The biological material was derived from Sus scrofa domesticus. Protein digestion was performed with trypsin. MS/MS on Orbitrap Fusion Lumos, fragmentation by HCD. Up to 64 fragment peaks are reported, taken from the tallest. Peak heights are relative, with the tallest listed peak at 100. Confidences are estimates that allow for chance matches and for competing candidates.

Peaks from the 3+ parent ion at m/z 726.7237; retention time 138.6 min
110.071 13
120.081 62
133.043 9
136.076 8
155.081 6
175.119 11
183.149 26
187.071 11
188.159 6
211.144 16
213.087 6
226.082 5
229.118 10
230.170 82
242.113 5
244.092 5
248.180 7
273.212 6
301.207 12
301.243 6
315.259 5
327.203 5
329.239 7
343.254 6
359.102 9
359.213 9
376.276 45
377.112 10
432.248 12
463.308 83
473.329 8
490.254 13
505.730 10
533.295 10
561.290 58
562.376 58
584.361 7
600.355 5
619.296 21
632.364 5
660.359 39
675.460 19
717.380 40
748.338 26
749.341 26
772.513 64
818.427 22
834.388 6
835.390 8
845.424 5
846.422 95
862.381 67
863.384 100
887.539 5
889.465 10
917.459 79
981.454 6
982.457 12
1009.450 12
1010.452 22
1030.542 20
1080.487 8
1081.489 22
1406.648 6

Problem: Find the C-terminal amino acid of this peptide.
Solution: Lysine, i.e. K.

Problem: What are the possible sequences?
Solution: (+229.16)-AMEVGEALC(+57.02)TDPLVSK(+229.16)
Chance of being right: 99%

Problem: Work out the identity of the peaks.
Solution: b6 at 846.422 | y2 at 463.308 | tag ion at 230.170 | b7 at 917.459 | y5 at 772.513 | b3 at 561.290 | y3 at 562.376 | y1 at 376.276 | b5 at 717.380 | b4 at 660.359 | internal PL-CO at 183.149 | a6 at 818.427 | b8 at 1030.542 | y4 at 675.460 | internal PL at 211.144 | b2 at 432.248 | b1 at 301.207 | internal GE at 187.071 | a3 at 533.295 | a7 at 889.465 | internal C(+57.02)TD at 377.112 | internal EV at 229.118 | C(cam) immonium at 133.043 | internal C(+57.02)TD-H2O at 359.102 | b11 at 1406.648 | a1 at 273.212 | internal DP at 213.087 | y6 at 887.539 | a4 at 632.364

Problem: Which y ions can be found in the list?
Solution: y1, y2, y3, y4, y5 and y6.